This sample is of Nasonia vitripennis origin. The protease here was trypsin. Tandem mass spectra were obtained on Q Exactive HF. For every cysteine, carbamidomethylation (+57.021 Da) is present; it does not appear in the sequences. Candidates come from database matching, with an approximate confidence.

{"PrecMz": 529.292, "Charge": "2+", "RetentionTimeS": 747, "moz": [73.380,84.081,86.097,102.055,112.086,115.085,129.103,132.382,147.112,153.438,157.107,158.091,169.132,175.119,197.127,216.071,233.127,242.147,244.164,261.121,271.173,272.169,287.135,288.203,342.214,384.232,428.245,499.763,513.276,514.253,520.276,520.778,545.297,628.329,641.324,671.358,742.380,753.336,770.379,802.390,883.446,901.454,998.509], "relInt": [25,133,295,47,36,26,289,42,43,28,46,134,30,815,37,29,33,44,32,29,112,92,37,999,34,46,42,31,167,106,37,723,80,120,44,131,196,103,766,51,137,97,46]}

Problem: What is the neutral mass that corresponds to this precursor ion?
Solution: 1056.569 Da, where the mass equals 2 times (m/z − 1.00728).

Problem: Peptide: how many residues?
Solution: Length: 8 residues.

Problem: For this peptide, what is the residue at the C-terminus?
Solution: R, arginine.

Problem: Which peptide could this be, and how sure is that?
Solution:
* RVQEQELR, 99%

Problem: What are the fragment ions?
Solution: 86.097 (immonium L/I), 102.055 (immonium E), 112.086 (immonium R-NH3), 157.107 (y1-H2O), 158.091 (y1-NH3), 175.119 (y1), 271.173 (y2-NH3), 288.203 (y2), 384.232 (b3), 513.276 (b4), 520.276 (p-H2O 2+), 520.778 (p-NH3 2+), 545.297 (y4), 641.324 (b5), 742.380 (a6), 753.336 (b6-NH3), 770.379 (b6), 802.390 (y6), 883.446 (b7), 901.454 (y7)